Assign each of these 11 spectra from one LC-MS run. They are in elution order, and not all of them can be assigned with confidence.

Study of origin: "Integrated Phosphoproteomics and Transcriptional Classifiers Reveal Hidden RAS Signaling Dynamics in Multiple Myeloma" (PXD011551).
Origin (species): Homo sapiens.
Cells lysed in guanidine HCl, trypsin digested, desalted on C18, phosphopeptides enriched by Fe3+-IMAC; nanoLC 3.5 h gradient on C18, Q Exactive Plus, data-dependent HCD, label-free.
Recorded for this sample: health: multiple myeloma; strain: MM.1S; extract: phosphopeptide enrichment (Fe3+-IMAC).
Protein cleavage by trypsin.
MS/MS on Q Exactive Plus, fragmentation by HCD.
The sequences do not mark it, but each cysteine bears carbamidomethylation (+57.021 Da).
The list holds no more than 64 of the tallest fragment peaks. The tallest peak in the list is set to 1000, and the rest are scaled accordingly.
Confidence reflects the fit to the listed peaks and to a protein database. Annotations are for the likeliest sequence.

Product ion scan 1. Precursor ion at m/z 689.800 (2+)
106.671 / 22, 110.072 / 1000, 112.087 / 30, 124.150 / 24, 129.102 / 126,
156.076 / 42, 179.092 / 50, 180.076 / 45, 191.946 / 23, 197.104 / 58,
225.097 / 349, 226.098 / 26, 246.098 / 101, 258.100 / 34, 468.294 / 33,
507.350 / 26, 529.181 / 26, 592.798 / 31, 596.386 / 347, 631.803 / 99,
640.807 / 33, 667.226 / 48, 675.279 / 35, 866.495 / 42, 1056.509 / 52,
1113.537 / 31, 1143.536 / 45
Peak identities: 596.386 (y5+), 225.097 (b2+ +HS), 529.181 (b5+ +CSG), 129.102 (y1-H2O+), 1056.509 (y10-H3PO4+), 1143.536 (y11-H3PO4+), 197.104 (a2+), 640.807 (prec-H3PO4++), 110.072 (immonium H), 112.087 (immonium R-NH3)
Interpretation: HSCSGSS[Phospho]PPRVK (70%) or HSCSGS[Phospho]SPPRVK (15%)
Localization is not certain.
Source protein: Serine/arginine repetitive matrix protein 2 (SRRM2, Q9UQ35)
Location: 889-900

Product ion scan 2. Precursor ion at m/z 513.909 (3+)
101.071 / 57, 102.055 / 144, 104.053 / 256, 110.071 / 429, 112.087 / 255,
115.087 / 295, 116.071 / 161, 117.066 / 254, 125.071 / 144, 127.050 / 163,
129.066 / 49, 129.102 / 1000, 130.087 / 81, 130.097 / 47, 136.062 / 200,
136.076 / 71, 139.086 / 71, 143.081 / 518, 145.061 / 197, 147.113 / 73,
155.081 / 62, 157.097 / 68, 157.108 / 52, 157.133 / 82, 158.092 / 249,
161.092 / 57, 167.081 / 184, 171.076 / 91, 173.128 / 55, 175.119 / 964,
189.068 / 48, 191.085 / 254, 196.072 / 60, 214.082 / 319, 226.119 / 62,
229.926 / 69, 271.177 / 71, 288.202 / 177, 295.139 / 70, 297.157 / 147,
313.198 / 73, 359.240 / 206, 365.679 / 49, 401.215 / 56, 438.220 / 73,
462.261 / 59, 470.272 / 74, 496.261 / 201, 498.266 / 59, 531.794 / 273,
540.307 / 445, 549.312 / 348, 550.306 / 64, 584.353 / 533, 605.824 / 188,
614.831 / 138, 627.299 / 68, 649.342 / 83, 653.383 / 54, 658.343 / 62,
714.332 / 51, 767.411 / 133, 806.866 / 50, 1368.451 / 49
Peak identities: 175.119 (y1+ +R), 288.202 (y2+ +L), 359.240 (y3+ +A), 584.353 (y5+ +PQ), 145.061 (b2+ +GS), 157.108 (y1-H2O+), 158.092 (y1-NH3+), 271.177 (y2-NH3+), 470.272 (y4-NH3+), 767.411 (y7-H3PO4+), 462.261 (y8-H3PO4++), 540.307 (y10-H3PO4++), 605.824 (y11-H3PO4++), 649.342 (y12-H3PO4++), 127.050 (b2-H2O+), 214.082 (b3-H2O+), 117.066 (a2+), 129.102 (GV-CO internal), 157.097 (GV internal), 189.068 (MG internal), 226.119 (PQ internal), 297.157 (PQA internal), 313.198 (GVR internal), 101.071 (immonium Q), 104.053 (immonium M), 112.087 (immonium R-NH3)
Interpretation: GSSMGVRNS[Phospho]PQALR (98%)
PTMs: phosphorylation on S9
Calculated mass: 1538.7025 Da
Matched intensity: 56%
Source protein: Serine/threonine-protein kinase TAO1 (TAOK1, Q7L7X3)
Location: 957-970
Stretches of unproven order: G1-S2, S3-S9, P10-Q11

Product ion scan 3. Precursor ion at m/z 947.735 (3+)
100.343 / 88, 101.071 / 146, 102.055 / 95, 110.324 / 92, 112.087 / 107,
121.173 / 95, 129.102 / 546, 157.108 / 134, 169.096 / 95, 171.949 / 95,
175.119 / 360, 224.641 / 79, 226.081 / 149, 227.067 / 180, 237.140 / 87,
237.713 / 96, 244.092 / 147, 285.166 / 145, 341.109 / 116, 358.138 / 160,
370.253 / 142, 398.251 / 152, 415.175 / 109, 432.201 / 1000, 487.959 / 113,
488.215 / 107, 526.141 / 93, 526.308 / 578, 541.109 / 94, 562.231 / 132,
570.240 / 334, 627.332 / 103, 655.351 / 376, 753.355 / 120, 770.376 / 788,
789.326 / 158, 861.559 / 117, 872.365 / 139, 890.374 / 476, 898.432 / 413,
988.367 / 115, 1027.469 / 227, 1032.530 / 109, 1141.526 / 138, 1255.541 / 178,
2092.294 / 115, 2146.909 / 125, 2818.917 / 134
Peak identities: 175.119 (y1+ +R), 432.201 (y3+ +PC), 285.166 (b2+ +RQ), 398.251 (b3+ +L), 526.308 (b4+ +Q), 655.351 (b5+ +E), 770.376 (b6+ +D), 898.432 (b7+ +Q), 1027.469 (b8+ +E), 1141.526 (b9+ +N), 157.108 (y1-H2O+), 415.175 (y3-NH3+), 789.326 (y7-H3PO4+), 890.374 (y8-H3PO4+), 753.355 (b6-NH3+), 370.253 (a3+), 244.092 (DQ internal), 358.138 (ENN internal), 101.071 (immonium Q), 102.055 (immonium E), 112.087 (immonium R-NH3)
Interpretation: RQLQEDQENNLQDNQTSNSS[Phospho]PCR (70%) or RQLQEDQENNLQDNQTSNS[Phospho]SPCR (15%) or RQLQEDQENNLQDNQTS[Phospho]NSSPCR (10%)
Localization is not certain.
Source protein: PHD finger protein 3 (PHF3, Q92576)
Location: 1595-1617

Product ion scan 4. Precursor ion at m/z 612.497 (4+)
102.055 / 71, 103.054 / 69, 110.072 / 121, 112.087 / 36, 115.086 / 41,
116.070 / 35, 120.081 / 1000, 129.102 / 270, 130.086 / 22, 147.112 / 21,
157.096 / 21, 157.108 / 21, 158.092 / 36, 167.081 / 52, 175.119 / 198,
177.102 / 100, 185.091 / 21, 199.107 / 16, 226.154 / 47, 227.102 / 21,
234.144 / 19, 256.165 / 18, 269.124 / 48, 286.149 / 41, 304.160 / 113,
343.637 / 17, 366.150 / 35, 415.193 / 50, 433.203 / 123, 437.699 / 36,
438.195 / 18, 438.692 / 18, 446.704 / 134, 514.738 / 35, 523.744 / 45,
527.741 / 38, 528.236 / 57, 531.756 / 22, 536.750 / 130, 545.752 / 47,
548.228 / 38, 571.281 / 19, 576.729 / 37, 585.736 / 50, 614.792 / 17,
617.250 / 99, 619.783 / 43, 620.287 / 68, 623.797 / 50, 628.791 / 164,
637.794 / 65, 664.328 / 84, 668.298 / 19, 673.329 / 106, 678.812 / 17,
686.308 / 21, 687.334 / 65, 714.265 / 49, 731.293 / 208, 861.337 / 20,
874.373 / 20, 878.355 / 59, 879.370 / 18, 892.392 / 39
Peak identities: 175.119 (y1+ +R), 304.160 (y2+ +E), 433.203 (y3+ +E), 548.228 (y4+ +D), 286.149 (b2+ +ER), 415.193 (b3+ +E), 157.108 (y1-H2O+), 158.092 (y1-NH3+), 617.250 (y5-H3PO4+), 731.293 (y6-H3PO4+), 366.150 (y6-H3PO4++), 878.355 (y7-H3PO4+), 269.124 (b2-NH3+), 892.392 (b7-H3PO4+), 446.704 (b7-H3PO4++), 545.752 (b9-H3PO4++), 585.736 (b9-H2O++), 637.794 (b11-H3PO4++), 687.334 (b12-H3PO4++), 102.055 (a1+), 157.096 (PS-CO internal), 167.081 (PS-H2O internal), 185.091 (PS internal), 199.107 (PT internal), 110.072 (immonium H), 112.087 (immonium R-NH3), 120.081 (immonium F)
Interpretation: ERERDHS[Phospho]PTPSVFNS[Phospho]DEER (95%)
PTMs: phosphorylation on S7 and phosphorylation on S15
Calculated mass: 2445.9588 Da
Matched intensity: 60%
Source protein: Pre-mRNA 3'-end-processing factor FIP1 (FIP1L1, Q6UN15)
Location: 486-504
Stretches of unproven order: E1-R2, R4-S15

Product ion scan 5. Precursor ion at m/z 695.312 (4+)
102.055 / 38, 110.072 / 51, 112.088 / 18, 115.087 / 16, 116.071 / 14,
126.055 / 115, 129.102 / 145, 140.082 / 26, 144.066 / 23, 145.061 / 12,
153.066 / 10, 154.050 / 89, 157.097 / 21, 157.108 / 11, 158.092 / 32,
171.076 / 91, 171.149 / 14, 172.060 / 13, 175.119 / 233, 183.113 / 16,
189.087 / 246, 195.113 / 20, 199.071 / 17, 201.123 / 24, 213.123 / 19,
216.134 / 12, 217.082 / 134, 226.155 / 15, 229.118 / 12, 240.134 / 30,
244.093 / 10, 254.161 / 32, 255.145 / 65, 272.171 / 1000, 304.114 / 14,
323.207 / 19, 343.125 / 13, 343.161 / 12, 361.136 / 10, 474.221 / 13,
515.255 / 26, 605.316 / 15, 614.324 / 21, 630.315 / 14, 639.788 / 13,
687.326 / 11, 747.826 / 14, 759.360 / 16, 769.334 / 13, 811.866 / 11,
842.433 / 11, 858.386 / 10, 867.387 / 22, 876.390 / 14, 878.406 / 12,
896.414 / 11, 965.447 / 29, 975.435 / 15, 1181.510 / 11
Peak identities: 175.119 (y1+ +R), 272.171 (y2+ +P), 515.255 (y5+ +GAD), 614.324 (y6+ +V), 842.433 (y8+ +EV), 217.082 (b2+ +SE), 304.114 (b3+ +S), 361.136 (b4+ +G), 975.435 (b9+), 157.108 (y1-H2O+), 158.092 (y1-NH3+), 254.161 (y2-H2O+), 255.145 (y2-NH3+), 199.071 (b2-H2O+), 343.125 (b4-H2O+), 1181.510 (b11-H3PO4+), 639.788 (b12-H3PO4++), 747.826 (b14-H3PO4++), 189.087 (a2+), 129.102 (VG-CO internal), 145.061 (SG internal), 157.097 (VG internal), 201.123 (DL-CO internal), 229.118 (DL internal), 244.093 (GAD internal), 343.161 (VGAD internal), 474.221 (ESEK internal), 102.055 (immonium E), 110.072 (immonium H), 112.088 (immonium R-NH3)
Interpretation: SESGTDLREHS[Phospho]PSESEKEVVGADPR (90%)
PTMs: phosphorylation on S11
Calculated mass: 2777.2141 Da
Matched intensity: 76%
Source protein: Transcriptional repressor NF-X1 (NFX1, Q12986)
Location: 140-164
Stretches of unproven order: S1-E2, T5-E9, H10-K17, E18-V19, G21-D23

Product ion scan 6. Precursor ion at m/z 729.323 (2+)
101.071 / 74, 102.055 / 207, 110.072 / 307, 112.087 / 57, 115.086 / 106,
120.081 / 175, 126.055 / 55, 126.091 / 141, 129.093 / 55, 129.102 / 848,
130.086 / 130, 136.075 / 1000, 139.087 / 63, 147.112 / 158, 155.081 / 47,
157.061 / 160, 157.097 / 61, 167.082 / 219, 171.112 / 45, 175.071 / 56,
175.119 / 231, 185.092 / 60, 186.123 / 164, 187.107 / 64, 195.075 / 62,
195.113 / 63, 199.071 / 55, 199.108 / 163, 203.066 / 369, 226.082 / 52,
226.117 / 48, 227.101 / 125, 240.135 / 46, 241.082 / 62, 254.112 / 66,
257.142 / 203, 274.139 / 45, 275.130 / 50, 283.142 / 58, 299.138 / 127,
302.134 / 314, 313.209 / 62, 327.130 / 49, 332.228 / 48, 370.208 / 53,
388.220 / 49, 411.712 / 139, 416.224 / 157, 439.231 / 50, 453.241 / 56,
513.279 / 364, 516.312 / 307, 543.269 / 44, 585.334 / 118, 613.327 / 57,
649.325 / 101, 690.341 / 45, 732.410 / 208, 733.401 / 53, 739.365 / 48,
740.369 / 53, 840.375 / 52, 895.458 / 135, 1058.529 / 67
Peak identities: 147.112 (y1+ +K), 332.228 (y3+ +GK), 516.312 (y5+ +PS), 203.066 (b2+ +SD), 302.134 (b3+ +V), 129.102 (y1-H2O+), 130.086 (y1-NH3+), 585.334 (y6-H3PO4+), 895.458 (y8-H3PO4+), 1058.529 (y9-H3PO4+), 175.071 (a2+), 274.139 (a3+), 370.208 (PSGK internal), 120.081 (immonium F), 136.075 (immonium Y)
Interpretation: SDVYYFS[Phospho]PSGKK (98%)
PTMs: phosphorylation on S7
Calculated mass: 1456.6276 Da
Matched intensity: 44%
Source protein: Methyl-CpG-binding domain protein 2 (MBD2, Q9UBB5)
Location: 175-186
Stretches of unproven order: S1-D2, Y4-S7, P8-S9, G10-K11

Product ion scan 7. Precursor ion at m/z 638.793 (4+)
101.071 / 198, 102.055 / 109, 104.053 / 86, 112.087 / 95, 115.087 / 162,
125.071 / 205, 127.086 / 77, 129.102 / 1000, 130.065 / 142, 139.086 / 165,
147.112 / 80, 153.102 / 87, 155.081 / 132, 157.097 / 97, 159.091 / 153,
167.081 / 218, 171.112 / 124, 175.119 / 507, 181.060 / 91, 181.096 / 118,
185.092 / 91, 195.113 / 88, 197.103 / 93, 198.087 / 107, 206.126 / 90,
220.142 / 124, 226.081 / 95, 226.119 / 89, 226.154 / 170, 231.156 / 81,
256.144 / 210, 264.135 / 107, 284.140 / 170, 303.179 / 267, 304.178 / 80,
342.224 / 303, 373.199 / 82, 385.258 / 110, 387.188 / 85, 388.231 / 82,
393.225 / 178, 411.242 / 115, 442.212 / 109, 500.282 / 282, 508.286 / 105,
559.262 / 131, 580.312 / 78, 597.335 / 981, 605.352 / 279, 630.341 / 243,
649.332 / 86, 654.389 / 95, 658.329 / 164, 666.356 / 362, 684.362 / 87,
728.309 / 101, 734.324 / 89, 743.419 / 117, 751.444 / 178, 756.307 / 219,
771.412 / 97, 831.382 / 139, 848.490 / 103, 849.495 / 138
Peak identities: 175.119 (y1+ +R), 500.282 (y4+ +PVE), 597.335 (y5+ +P), 684.362 (y6+ +S), 342.224 (b3+ +RGK), 220.142 (b4++ +P), 580.312 (y5-NH3+), 666.356 (y6-H2O+), 197.103 (b2-NH3+), 605.352 (b6-H3PO4+), 303.179 (b6-H3PO4++), 442.212 (b8-H3PO4++), 102.055 (immonium E), 104.053 (immonium M), 112.087 (immonium R-NH3), 159.091 (immonium W)
Interpretation: RGKPPS[Phospho]PT[Phospho]PWSGSNMKSPPVER (75%) or RGKPPS[Phospho]PTPWSGSNMKS[Phospho]PPVER (5%)
Localization is not certain.

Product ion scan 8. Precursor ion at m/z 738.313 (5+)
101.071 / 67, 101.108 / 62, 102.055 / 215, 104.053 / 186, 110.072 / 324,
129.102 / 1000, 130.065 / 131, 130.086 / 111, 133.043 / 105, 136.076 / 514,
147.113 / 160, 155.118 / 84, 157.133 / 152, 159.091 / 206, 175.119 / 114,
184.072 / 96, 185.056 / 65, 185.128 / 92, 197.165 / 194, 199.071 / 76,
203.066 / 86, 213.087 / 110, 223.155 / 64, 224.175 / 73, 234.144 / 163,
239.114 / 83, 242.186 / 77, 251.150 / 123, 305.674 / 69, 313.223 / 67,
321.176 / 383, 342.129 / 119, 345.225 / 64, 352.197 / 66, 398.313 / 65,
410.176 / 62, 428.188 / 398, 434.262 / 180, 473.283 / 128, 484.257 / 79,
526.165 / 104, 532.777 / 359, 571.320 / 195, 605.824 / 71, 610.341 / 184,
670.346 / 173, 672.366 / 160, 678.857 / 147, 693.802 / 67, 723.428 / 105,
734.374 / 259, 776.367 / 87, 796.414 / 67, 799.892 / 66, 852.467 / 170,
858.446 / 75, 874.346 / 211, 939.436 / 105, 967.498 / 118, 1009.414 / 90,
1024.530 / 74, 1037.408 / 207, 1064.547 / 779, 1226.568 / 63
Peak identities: 147.113 (y1+ +K), 234.144 (y2+ +S), 321.176 (y3+ +S), 434.262 (y4+ +L), 571.320 (y5+ +H), 672.366 (y6+ +T), 858.446 (y7+ +W), 242.186 (b2+ +KI), 313.223 (b3+ +A), 605.824 (b11++), 670.346 (b12++ +E), 734.374 (b13++ +Q), 799.892 (b14++ +M), 129.102 (y1-H2O+), 130.086 (y1-NH3+), 693.802 (y13-H3PO4++), 224.175 (b2-H2O+), 101.108 (a1+), 352.197 (THL internal), 101.071 (immonium Q), 102.055 (immonium E), 104.053 (immonium M), 110.072 (immonium H), 133.043 (immonium C(cam)), 159.091 (immonium W)
Interpretation: KIALESEGRPEEQMESDNCS[Phospho]GGDDDWTHLSSK (70%) or KIALESEGRPEEQMES[Phospho]DNCSGGDDDWTHLSSK (20%)
Localization is not certain.
Source protein: Sequestosome-1 (SQSTM1, Q13501)
Location: 313-344

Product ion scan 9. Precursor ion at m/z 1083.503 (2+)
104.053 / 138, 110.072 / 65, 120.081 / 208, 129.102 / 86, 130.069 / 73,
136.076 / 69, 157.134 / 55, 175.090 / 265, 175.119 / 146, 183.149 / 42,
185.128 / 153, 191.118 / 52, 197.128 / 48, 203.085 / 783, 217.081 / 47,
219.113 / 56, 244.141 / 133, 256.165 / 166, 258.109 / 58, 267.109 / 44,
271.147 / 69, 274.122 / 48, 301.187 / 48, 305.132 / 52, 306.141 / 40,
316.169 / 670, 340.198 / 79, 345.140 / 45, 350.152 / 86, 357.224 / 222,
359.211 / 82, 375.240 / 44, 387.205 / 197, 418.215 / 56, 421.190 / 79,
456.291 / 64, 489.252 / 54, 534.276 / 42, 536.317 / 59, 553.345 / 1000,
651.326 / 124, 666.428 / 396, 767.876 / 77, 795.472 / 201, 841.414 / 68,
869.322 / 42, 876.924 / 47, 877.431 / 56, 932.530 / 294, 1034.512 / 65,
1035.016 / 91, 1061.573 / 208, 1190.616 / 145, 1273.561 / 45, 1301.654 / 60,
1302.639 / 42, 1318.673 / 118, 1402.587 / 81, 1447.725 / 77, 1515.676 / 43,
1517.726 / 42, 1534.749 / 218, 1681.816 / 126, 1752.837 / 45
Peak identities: 175.119 (y1+ +R), 651.326 (y5+), 203.085 (b2+ +MA), 316.169 (b3+ +L), 387.205 (b4+ +A), 534.276 (b5+ +F), 1273.561 (b11+), 1402.587 (b12+ +E), 1515.676 (b13+ +L), 244.141 (y2-H3PO4+), 357.224 (y3-H3PO4+), 456.291 (y4-H3PO4+), 553.345 (y5-H3PO4+), 666.428 (y6-H3PO4+), 795.472 (y7-H3PO4+), 932.530 (y8-H3PO4+), 1061.573 (y9-H3PO4+), 1190.616 (y10-H3PO4+), 1318.673 (y11-H3PO4+), 1447.725 (y12-H3PO4+), 1534.749 (y13-H3PO4+), 767.876 (y13-H3PO4++), 1681.816 (y14-H3PO4+), 841.414 (y14-H3PO4++), 1752.837 (y15-H3PO4+), 876.924 (y15-H3PO4++), 175.090 (a2+), 359.211 (a4+), 1034.512 (prec-H3PO4++), 157.134 (AL-CO internal), 185.128 (AL internal), 191.118 (AF-CO internal), 197.128 (PV internal), 217.081 (SE internal), 219.113 (AF internal), 256.165 (ALA internal), 258.109 (EQ internal), 267.109 (EH internal), 345.140 (SEQ internal), 104.053 (immonium M), 110.072 (immonium H), 120.081 (immonium F), 877.431 (y15-H3PO4++ M+1), 1035.016 (prec-H3PO4++ M+1)
Interpretation: MALAFSEQEEHELPVLS[Phospho]R (99%)
PTMs: phosphorylation on S17
Calculated mass: 2164.9864 Da
Matched intensity: 86%
Source protein: SAM and SH3 domain-containing protein 3 (SASH3, O75995)
Location: 126-143
Stretches of unproven order: M1-A2, S6-H11, P14-S17

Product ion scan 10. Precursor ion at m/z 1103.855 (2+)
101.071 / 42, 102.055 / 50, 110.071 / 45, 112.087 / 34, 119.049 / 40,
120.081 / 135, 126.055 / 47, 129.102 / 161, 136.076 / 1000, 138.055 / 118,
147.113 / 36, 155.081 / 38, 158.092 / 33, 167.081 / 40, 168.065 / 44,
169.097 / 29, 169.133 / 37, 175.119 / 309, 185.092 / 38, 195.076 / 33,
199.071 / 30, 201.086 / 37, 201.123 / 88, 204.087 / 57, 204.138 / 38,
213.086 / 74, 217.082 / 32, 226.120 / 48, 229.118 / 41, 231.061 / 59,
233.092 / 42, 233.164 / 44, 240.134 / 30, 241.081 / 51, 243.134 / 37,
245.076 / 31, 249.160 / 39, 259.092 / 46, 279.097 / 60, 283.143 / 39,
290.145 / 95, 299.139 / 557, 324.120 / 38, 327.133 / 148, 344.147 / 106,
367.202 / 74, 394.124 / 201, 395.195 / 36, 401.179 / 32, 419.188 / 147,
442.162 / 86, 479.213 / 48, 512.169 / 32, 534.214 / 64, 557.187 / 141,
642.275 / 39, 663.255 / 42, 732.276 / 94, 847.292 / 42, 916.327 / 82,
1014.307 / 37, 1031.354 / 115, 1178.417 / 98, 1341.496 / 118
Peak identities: 175.119 (y1+ +R), 290.145 (y2+ +D), 419.188 (y3+ +E), 534.214 (y4+ +D), 663.255 (y5+ +E), 327.133 (b2+ +YY), 442.162 (b3+ +D), 557.187 (b4+ +D), 158.092 (y1-NH3+), 401.179 (y3-H2O+), 732.276 (y6-H3PO4+), 1014.307 (y8-H3PO4+), 299.139 (a2+), 201.123 (DI-CO internal), 217.082 (ED-CO internal), 229.118 (DI internal), 231.061 (DD internal), 245.076 (ED internal), 279.097 (YD internal), 344.147 (DDI internal), 394.124 (YDD internal), 102.055 (immonium E), 112.087 (immonium R-NH3), 120.081 (immonium F), 136.076 (immonium Y)
Interpretation: YYDDIYFDS[Phospho]DS[Phospho]EDEDR (70%) or YYDDIY[Phospho]FDSDS[Phospho]EDEDR (25%)
Localization is not certain.
Source protein: E2F-associated phosphoprotein (EAPP, Q56P03)
Location: 101-116

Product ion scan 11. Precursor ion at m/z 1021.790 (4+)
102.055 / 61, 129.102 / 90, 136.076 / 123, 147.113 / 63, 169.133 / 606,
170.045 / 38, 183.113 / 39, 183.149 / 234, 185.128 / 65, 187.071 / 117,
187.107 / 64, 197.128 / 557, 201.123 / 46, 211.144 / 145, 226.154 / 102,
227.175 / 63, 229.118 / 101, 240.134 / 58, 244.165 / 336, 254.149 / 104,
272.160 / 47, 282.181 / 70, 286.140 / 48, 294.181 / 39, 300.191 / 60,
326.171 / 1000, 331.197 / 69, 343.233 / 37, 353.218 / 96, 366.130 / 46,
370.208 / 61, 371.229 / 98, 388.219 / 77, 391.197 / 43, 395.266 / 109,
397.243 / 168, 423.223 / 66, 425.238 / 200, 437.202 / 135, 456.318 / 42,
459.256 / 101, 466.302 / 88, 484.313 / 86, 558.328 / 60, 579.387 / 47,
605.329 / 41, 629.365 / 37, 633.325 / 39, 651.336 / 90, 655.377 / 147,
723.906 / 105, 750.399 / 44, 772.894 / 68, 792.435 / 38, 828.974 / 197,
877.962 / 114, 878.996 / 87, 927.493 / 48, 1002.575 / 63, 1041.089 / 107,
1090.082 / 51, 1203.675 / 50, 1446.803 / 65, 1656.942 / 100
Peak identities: 147.113 (y1+ +K), 244.165 (y2+ +P), 331.197 (y3+ +S), 388.219 (y4+ +G), 459.256 (y5+ +A), 558.328 (y6+ +V), 655.377 (y7+ +P), 772.894 (y15++), 877.962 (y17++ +PL), 927.493 (y18++ +V), 1090.082 (y21++ +PLD), 185.128 (b2+ +LA), 272.160 (b3+ +S), 371.229 (b4+ +V), 484.313 (b5+ +L), 129.102 (y1-H2O+), 226.154 (y2-H2O+), 370.208 (y4-H2O+), 1446.803 (y15-H3PO4+), 723.906 (y15-H3PO4++), 1656.942 (y17-H3PO4+), 828.974 (y17-H3PO4++), 1041.089 (y21-H3PO4++), 1203.675 (y24-H3PO4++), 254.149 (b3-H2O+), 353.218 (b4-H2O+), 466.302 (b5-H2O+), 579.387 (b6-H2O+), 343.233 (a4+), 456.318 (a5+), 282.181 (SVL-H2O internal), 286.140 (GEV internal), 300.191 (SVL internal), 326.171 (EVP internal), 366.130 (YSD internal), 391.197 (YGIG internal), 423.223 (PVEP internal), 425.238 (EVPV internal), 651.336 (PVEPLD internal), 102.055 (immonium E), 136.076 (immonium Y)
Interpretation: LASVLLYSDYGIGEVPVEPLDVPLPSTIRPAS[Phospho]PVAGSPK (75%) or LASVLLYSDYGIGEVPVEPLDVPLPS[Phospho]TIRPASPVAGSPK (10%) or LASVLLYSDYGIGEVPVEPLDVPLPST[Phospho]IRPASPVAGSPK (5%)
Localization is not certain.
Source protein: Bifunctional coenzyme A synthase (COASY, Q13057)
Location: 147-185